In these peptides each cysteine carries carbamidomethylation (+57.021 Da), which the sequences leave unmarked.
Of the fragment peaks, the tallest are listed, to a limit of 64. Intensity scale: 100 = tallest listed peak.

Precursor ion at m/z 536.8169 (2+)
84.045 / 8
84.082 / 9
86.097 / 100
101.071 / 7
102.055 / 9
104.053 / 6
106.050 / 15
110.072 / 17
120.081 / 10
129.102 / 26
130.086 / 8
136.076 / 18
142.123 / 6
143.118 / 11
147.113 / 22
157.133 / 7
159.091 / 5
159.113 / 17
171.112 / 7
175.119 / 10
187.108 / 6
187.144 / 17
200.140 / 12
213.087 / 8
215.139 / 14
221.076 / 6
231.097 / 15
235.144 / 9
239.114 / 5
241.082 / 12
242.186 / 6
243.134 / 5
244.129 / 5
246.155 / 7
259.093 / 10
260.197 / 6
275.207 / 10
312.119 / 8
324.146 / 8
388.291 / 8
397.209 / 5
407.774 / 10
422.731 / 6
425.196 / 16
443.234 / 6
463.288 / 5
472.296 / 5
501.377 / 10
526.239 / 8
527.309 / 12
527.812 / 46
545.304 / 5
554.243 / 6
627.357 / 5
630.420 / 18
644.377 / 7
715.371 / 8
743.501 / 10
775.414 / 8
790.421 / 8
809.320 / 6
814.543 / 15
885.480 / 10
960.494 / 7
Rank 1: EEALELLKK (prob. 0.99)
Monoisotopic mass: 1071.6176 Da
Mass error: +1.6 ppm
Cleavages seen: 8 of 8
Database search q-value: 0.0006
Protein match: Mitochondrial enolase superfamily member 1 (PSYICH_LOCUS1405, A0A9P0G2T3)
Protein positions: 262-270
Species: Psylliodes chrysocephalus
Observed mass: 1071.619 Da
Assignments:
| m/z | ion |
|---|---|
| 86.097 | L/I immonium |
| 527.812 | p-H2O++ |
| 129.102 | y1-H2O |
| 147.113 | y1 |
| 630.420 | y5 |
| 231.097 | a2 |
| 814.543 | y7 |
| 215.139 | internal LE-CO |
| 241.082 | b2-H2O |
| 275.207 | y2 |
| 743.501 | y6 |
| 501.377 | y4 |
| 259.093 | b2 |
| 407.774 | y7++ |
| 84.082 | K-NH3 immonium |
| 102.055 | a1 |
| 130.086 | y1-NH3 |
| 84.045 | E-H2O immonium |
| 388.291 | y3 |
| 312.119 | b3-H2O |
| 242.186 | internal LK |
| 554.243 | b5-H2O |
| 472.296 | y8++ |
| 243.134 | internal LE |
| 463.288 | y8-H2O++ |

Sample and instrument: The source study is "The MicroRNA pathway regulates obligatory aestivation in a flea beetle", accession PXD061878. Species sampled: Psylliodes chrysocephalus. Experimental condition: material: whole body, adult females (pool of 4). Digest: trypsin. Instrument: Q Exactive, HCD.